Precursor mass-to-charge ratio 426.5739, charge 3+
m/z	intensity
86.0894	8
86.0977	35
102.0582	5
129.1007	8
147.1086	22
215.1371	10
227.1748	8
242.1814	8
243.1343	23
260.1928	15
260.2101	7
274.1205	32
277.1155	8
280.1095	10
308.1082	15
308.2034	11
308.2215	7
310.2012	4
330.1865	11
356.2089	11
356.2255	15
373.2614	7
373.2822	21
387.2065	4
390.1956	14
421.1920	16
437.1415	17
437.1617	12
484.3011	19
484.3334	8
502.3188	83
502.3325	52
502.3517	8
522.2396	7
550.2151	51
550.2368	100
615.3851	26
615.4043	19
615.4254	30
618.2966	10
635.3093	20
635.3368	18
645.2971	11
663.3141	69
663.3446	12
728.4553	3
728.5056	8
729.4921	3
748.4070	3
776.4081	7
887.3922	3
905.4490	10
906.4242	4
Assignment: IC[+57.0215]FELLELLK
Reliability: confident, 99%
Mods: carbamidomethylation on C2; Formula: C60H100N12O16S; Theoretical neutral mass: 1276.7101 Da; Precursor mass error: -8.0 ppm; From protein: Splicing factor 3B subunit 1 (SF3B1, O75533); Location: 1058-1067; Taxon: Homo sapiens; Neutral mass: 1276.700 Da
Ion assignments:
86.0894	8	n/a
86.0977	35	L/I immonium
102.0582	5	n/a
129.1007	8	y(1)-H2O
147.1086	22	n/a
215.1371	10	int. EL-CO
227.1748	8	int. LL
242.1814	8	n/a
243.1343	23	int. EL
260.1928	15	y(2)
260.2101	7	n/a
274.1205	32	b(2)
277.1155	8	int. FE
280.1095	10	int. C[+57.0215]F-CO
308.1082	15	int. C[+57.0215]F
308.2034	11	y(5)^2
308.2215	7	n/a
310.2012	4	n/a
330.1865	11	n/a
356.2089	11	n/a
356.2255	15	n/a
373.2614	7	n/a
373.2822	21	y(3)
387.2065	4	n/a
390.1956	14	n/a
421.1920	16	b(3)
437.1415	17	n/a
437.1617	12	n/a
484.3011	19	n/a
484.3334	8	n/a
502.3188	83	y(4)
502.3325	52	n/a
502.3517	8	n/a
522.2396	7	a(4)
550.2151	51	n/a
550.2368	100	b(4)
615.3851	26	n/a
615.4043	19	y(5)
615.4254	30	n/a
618.2966	10	n/a
635.3093	20	n/a
635.3368	18	n/a
645.2971	11	b(5)-H2O
663.3141	69	b(5)
663.3446	12	n/a
728.4553	3	n/a
728.5056	8	y(6)
729.4921	3	n/a
748.4070	3	a(6)
776.4081	7	b(6)
887.3922	3	n/a
905.4490	10	b(7)
906.4242	4	n/a

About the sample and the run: Taxonomy: Homo sapiens. The sample: material: induced pluripotent stem cells; strain: 32R1-P32. Proteins were subjected to digestion with trypsin. Recorded on TripleTOF 5600.